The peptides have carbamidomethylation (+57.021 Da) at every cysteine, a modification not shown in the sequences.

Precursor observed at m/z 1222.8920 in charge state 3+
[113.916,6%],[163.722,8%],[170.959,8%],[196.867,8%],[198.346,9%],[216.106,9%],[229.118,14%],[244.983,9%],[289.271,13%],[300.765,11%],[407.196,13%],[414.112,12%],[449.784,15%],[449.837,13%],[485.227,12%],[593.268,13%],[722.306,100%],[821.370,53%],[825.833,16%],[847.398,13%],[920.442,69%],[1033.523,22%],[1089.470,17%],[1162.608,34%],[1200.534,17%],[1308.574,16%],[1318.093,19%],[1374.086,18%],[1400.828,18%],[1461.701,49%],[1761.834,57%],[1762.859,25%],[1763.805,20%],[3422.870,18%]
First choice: VEEMVQNHMTYSLQDVGGDANWQLVVEEGEMK picked at isotope +1 (high, 85%); else other (very low, 15%)
Modifications: none
Formula: C156H241N41O55S3
Bond coverage: 7 of 31
Protein: Ceramide transfer protein (CERT1, Q9Y5P4)
Residues: 397-428
Order taken from the database: V1-E2, E3-A20, N21-Q23, E27-G29, E30-K32
Fragment annotation:
722.306  y6
920.442  y8
821.370  y7
1461.701  y12
1033.523  y9
1308.574  b23-NH3^2
229.118  b2
407.196  y3

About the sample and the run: The sample under study is from Homo sapiens. Spectra were acquired by HCD fragmentation.